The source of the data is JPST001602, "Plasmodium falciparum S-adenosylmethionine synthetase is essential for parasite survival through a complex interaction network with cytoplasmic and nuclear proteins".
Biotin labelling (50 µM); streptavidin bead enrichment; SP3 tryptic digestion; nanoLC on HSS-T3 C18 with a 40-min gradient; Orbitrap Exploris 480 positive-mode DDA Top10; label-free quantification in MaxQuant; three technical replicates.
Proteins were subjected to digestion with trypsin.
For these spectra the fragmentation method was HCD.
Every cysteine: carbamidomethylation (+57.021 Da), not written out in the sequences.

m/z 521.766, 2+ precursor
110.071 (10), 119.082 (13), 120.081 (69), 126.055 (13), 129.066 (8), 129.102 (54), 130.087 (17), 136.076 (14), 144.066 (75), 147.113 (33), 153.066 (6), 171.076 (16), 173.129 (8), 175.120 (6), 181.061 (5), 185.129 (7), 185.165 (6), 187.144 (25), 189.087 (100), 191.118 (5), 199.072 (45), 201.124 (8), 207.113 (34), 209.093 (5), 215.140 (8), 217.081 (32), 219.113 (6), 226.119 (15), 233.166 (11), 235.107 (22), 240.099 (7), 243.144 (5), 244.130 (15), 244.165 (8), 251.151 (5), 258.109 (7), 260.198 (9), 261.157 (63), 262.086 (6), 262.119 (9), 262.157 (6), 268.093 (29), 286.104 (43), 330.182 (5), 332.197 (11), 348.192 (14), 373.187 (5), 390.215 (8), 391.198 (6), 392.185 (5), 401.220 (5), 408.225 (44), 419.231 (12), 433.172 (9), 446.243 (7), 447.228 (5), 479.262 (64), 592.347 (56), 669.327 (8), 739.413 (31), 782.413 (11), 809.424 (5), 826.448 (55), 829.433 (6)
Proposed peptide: DTSFLAFNK
Assignment confidence: 99%
Modifications: none; Calculated monoisotopic mass: 1041.5131 Da; Intensity explained: 70%; Neutral mass: 1041.517 Da
Annotated peaks: 120.081 -> immonium F | 129.102 -> y(1)-H2O | 130.087 -> y(1)-NH3 | 147.113 -> y(1) | 185.129 -> LA internal | 189.087 -> a(2) | 191.118 -> AF-CO internal | 199.072 -> b(2)-H2O | 207.113 -> SF-CO internal | 217.081 -> b(2) | 219.113 -> AF internal | 235.107 -> SF internal | 243.144 -> y(2)-H2O | 244.130 -> y(2)-NH3 | 261.157 -> y(2) | 262.119 -> FN internal | 286.104 -> b(3)-H2O | 330.182 -> SFL-H2O internal | 332.197 -> FLA internal | 348.192 -> SFL internal | 390.215 -> y(3)-H2O | 391.198 -> y(3)-NH3 | 408.225 -> y(3) | 419.231 -> SFLA internal | 433.172 -> b(4)-H2O | 446.243 -> LAFN internal | 479.262 -> y(4) | 592.347 -> y(5) | 739.413 -> y(6) | 809.424 -> y(7)-NH3 | 826.448 -> y(7)